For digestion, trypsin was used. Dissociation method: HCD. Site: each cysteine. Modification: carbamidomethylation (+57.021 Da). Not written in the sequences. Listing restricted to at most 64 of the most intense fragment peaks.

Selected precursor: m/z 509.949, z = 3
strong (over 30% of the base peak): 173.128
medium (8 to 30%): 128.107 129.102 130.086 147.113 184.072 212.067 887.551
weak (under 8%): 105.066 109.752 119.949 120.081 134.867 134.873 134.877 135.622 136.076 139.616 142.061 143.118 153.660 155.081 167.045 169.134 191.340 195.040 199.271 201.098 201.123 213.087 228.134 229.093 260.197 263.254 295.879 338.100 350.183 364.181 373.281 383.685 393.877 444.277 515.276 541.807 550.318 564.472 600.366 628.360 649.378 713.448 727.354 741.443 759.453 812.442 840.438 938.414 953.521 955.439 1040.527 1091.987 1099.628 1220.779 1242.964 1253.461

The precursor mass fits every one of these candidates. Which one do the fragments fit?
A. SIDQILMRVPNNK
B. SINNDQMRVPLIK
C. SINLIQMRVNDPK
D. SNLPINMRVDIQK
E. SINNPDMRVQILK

Choice E, SINNPDMRVQILK.

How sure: very strong
Annotation: {"y1-18": 129.102, "y1-17": 130.086, "y1": 147.113, "a2": 173.128, "internal NN-28": 201.098, "b2": 201.123, "internal PD": 213.087, "internal IN": 228.134, "internal NN": 229.093, "y2": 260.197, "y3": 373.281, "y7^2": 444.277, "internal MRVQ": 515.276, "y9-17^2": 541.807, "y9^2": 550.318, "internal PDMRVQ": 727.354, "y7": 887.551, "y9": 1099.628}